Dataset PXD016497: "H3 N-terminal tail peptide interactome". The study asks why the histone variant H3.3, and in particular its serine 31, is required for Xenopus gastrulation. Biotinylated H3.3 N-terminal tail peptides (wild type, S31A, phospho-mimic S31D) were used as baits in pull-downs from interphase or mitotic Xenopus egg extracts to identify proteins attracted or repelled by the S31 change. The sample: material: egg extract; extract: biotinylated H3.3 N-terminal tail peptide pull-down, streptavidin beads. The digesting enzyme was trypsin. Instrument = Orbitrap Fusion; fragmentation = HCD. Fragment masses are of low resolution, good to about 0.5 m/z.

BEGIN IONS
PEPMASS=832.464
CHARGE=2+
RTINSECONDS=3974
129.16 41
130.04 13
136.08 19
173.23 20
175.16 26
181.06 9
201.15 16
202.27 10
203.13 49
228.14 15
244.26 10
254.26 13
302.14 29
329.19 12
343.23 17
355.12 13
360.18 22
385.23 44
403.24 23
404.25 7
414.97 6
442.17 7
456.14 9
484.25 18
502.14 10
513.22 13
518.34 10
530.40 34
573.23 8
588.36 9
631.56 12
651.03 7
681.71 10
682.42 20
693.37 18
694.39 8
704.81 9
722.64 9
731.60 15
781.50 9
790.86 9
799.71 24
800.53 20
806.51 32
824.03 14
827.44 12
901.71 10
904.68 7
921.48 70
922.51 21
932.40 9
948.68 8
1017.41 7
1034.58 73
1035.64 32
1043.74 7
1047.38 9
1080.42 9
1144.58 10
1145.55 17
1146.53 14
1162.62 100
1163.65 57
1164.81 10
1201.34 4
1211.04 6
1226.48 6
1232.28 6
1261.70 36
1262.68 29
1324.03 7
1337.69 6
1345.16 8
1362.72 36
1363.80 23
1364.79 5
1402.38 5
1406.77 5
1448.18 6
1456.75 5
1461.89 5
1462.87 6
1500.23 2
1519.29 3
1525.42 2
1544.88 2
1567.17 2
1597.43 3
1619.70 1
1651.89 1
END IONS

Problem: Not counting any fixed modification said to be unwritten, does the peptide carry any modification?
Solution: No modifications to list.

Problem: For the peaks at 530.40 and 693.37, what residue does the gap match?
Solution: The distance between the peaks is 162.97, which fits the residue mass of tyrosine (Y), 163.06.

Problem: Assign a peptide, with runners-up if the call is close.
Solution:
* MAVTVQLDLYGIGKR, very strong

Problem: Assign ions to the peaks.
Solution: 360.18: y3; 530.40: y5; 693.37: y6; 806.51: y7; 921.48: y8; 1034.58: y9; 1162.62: y10; 1261.70: y11; 631.56: y11++; 1362.72: y12; 731.60: y13++; 203.13: b2; 302.14: b3; 403.24: b4; 502.14: b5; 343.23: y3-NH3; 513.22: y5-NH3; 1017.41: y9-NH3; 1144.58: y10-H2O; 1145.55: y10-NH3; 385.23: b4-H2O; 484.25: b5-H2O; 175.16: y1 or a2; 136.08: immonium Y; 404.25: b4 isotope; 694.39: y6 isotope; 922.51: y8 isotope; 1035.64: y9 isotope; 1146.53: y10-NH3 isotope; 1163.65: y10 isotope; 1262.68: y11 isotope; 1363.80: y12 isotope

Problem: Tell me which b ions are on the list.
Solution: b2, b3, b4 and b5.

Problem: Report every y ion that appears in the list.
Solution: y3, y5, y6, y7, y8, y9, y10, y11, y12 and y13.

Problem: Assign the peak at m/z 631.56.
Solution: m/z 631.56 corresponds to y11++, i.e. the last 11 residues (VQLDLYGIGKR), charge 2+.

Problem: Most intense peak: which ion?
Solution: The ion y10 accounts for m/z 1162.62: the last 10 residues (QLDLYGIGKR), charge 1+.